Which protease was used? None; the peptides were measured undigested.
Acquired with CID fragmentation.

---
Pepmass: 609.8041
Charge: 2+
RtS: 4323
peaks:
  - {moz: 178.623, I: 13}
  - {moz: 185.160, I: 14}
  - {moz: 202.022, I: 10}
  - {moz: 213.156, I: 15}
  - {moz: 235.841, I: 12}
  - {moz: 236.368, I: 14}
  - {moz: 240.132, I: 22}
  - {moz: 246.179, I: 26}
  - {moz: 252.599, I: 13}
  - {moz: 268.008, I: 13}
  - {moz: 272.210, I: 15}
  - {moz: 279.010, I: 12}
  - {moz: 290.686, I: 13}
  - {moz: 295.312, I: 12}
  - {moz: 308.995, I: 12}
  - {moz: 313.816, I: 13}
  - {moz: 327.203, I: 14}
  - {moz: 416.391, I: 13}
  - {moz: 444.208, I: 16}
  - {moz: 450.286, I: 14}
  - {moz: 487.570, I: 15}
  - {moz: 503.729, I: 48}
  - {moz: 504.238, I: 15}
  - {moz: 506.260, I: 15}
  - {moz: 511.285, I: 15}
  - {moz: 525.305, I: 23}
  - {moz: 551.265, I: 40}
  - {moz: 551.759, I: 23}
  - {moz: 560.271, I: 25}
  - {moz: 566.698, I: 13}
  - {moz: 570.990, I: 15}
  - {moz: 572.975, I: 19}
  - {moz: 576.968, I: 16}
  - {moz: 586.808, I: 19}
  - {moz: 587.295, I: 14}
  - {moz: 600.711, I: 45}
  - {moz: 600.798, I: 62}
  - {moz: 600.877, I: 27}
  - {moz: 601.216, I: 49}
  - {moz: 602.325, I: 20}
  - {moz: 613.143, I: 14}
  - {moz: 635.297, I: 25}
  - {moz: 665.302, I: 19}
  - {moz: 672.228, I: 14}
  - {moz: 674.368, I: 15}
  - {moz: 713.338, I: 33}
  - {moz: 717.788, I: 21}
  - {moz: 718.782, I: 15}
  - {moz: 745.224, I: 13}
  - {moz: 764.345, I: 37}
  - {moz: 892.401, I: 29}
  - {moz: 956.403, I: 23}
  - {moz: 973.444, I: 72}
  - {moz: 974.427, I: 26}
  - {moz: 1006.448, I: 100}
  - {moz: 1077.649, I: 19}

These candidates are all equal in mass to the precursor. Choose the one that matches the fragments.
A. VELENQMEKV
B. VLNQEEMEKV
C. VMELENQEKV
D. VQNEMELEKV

Answer: B
Match counts for b and y ions: 6 for A, 13 for B, 4 for C and 4 for D.

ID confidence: secure
Assigned peaks: 185.160 a2; 213.156 b2; 246.179 y2; 327.203 b3; 503.729 y8²⁺; 506.260 y4; 551.265 b9²⁺; 551.759 y9-NH3²⁺; 560.271 y9²⁺; 600.798 prec-H2O²⁺; 635.297 y5; 713.338 b6; 764.345 y6; 892.401 y7; 956.403 b8-NH3; 973.444 b8; 1006.448 y8